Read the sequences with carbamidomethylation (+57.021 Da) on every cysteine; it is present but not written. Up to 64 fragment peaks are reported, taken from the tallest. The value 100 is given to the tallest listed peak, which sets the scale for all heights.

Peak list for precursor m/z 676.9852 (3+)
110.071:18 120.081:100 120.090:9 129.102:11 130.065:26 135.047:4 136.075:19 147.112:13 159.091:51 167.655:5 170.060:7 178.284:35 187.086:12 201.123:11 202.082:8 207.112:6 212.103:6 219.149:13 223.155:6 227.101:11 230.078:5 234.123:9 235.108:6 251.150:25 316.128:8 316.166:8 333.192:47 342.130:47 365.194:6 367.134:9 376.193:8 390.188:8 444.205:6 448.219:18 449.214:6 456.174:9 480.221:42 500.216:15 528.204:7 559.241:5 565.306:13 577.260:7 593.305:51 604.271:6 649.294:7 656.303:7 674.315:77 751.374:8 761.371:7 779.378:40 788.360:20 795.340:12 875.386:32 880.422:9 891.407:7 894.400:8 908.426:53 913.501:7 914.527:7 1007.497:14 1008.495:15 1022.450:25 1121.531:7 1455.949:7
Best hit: LHNDLWEVFSNPEDWK
Posterior probability: 99%
Chemical formula: C94H129N23O28
Share of listed intensity explained: 76%
Backbone bonds with an ion: 14 of 15
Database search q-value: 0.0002
Source protein: Procollagen-lysine,2-oxoglutarate 5-dioxygenase 1 (PLOD1, Q02809)
Residues: 516-531
Assignments:
y1: 147.112
y2: 333.192
y3: 448.219
y4: 577.260
y5: 674.315
y6: 788.360
y7: 875.386
y8: 1022.450
y9: 1121.531
b2: 251.150
b3: 365.194
b4: 480.221
b5: 593.305
b6: 779.378
b6++: 390.188
b7: 908.426
b8: 1007.497
y1-H2O: 129.102
y2-NH3: 316.166
y5-H2O: 656.303
b6-H2O: 761.371
b7-NH3: 891.407
a2: 223.155
a5: 565.306
internal SN: 202.082
internal FS-CO: 207.112
internal NP: 212.103
internal PE: 227.101
internal ND: 230.078
internal FS: 235.108
internal WE: 316.128
internal PED: 342.130
internal HND: 367.134
internal NPED: 456.174
immonium H: 110.071
immonium F: 120.081
immonium W: 159.091
b8 13C: 1008.495

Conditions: Organism(s): Homo sapiens. Conditions of this sample: material: conditioned medium; strain: follower subpopulation. Protease used: trypsin. Spectra were recorded on Thermo Orbitrap Fusion Lumos Tribrid using HCD fragmentation.